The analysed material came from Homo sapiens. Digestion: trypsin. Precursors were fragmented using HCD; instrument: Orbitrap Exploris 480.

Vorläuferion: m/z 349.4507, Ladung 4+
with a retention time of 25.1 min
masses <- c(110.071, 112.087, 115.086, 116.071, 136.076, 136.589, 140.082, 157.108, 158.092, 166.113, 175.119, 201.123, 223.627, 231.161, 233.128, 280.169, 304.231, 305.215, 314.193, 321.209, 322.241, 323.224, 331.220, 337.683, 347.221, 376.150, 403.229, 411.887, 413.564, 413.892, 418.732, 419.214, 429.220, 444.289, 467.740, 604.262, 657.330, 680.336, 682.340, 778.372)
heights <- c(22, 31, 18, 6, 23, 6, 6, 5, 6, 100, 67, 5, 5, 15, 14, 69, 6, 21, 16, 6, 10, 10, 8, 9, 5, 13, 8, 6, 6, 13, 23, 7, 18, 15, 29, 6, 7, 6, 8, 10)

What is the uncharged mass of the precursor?
With 1.00728 as the proton mass, (m/z − 1.00728) × 4 = 1393.774 Da.

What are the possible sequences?
(tmtpro)-RPYDLDRR - 0.99

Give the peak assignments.
112.087 → imm R-17
136.076 → imm Y
157.108 → y(1)-18
158.092 → y(1)-17
166.113 → y(2)^2
175.119 → y(1)
223.627 → y(3)^2
231.161 → b(1)^2
280.169 → y(4)^2
305.215 → tag ion
314.193 → y(2)-17
331.220 → y(2)
337.683 → y(5)^2
376.150 → internal PYD
418.732 → b(4)^2
419.214 → y(6)^2
429.220 → y(3)-17
467.740 → y(7)^2
604.262 → internal PYDLD
657.330 → y(5)-17

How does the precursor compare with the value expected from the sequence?
Using the theoretical m/z of 349.4510, one obtains an error of -1.0 ppm.